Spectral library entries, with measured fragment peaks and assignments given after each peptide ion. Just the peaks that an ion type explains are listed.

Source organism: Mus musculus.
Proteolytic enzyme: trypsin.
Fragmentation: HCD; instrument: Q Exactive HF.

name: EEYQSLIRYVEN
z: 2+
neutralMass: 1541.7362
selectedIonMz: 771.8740
Mz: [101.071, 102.055, 133.061, 136.076, 231.098, 241.083, 244.093, 259.091, 404.144, 680.334, 776.395, 793.421, 906.497, 976.502, 993.536, 1019.507, 1104.563, 1121.590, 1164.564]
rel: [9, 13, 17, 100, 16, 12, 24, 25, 9, 18, 7, 18, 14, 6, 37, 6, 10, 10, 6]
ann: ["imm Q", "a1", "y1", "imm Y", "a2", "b2-H2O", "y2-H2O", "b2", "b3-H2O", "y5", "y6-NH3", "y6", "y7", "y8-NH3", "y8", "b8", "y9-NH3", "y9", "b9-H2O"]
Estimated confidence: 99%